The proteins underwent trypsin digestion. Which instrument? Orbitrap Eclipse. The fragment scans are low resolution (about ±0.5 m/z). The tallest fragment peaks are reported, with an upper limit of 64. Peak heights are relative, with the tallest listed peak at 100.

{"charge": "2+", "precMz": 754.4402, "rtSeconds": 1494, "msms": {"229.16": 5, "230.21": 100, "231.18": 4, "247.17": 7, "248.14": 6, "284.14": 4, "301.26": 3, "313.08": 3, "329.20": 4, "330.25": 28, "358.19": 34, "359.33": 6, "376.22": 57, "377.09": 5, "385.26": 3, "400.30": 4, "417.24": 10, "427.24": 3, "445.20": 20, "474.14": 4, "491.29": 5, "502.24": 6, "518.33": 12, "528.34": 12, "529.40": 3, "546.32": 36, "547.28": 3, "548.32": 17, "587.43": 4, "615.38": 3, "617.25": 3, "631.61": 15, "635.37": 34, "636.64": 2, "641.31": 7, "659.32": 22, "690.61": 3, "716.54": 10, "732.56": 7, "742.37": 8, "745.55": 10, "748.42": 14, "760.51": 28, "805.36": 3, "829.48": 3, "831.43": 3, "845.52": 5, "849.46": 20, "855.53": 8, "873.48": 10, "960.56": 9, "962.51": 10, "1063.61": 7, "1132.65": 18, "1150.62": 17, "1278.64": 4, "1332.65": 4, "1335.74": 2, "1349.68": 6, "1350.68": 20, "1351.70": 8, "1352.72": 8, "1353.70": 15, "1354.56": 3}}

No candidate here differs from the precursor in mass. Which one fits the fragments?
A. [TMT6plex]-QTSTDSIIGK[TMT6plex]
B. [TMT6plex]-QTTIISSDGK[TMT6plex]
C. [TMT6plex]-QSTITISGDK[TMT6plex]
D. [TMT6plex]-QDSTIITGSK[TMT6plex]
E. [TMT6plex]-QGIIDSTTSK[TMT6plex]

C, [TMT6plex]-QSTITISGDK[TMT6plex].

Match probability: 99%
Fragment matches:
| m/z | ion |
|---|---|
| 330.25 | a1+ |
| 358.19 | b1+ |
| 359.33 | b1+ 13C |
| 376.22 | y1+ |
| 377.09 | y1+ 13C |
| 417.24 | a2+ |
| 427.24 | b2-H2O+ |
| 445.20 | b2+ |
| 491.29 | y2+ |
| 518.33 | a3+ |
| 528.34 | b3-H2O+ |
| 546.32 | b3+ |
| 547.28 | b3+ 13C |
| 548.32 | y3+ |
| 617.25 | y4-H2O+ |
| 635.37 | y4+ |
| 641.31 | b4-H2O+ |
| 659.32 | b4+ |
| 742.37 | b5-H2O+ |
| 745.55 | prec-H2O++ |
| 748.42 | y5+ |
| 760.51 | b5+ |
| 831.43 | y6-H2O+ |
| 845.52 | a6+ |
| 849.46 | y6+ |
| 855.53 | b6-H2O+ |
| 873.48 | b6+ |
| 960.56 | b7+ |
| 962.51 | y7+ |
| 1063.61 | y8+ |
| 1132.65 | b9+ or y9-H2O+ |
| 1150.62 | y9+ |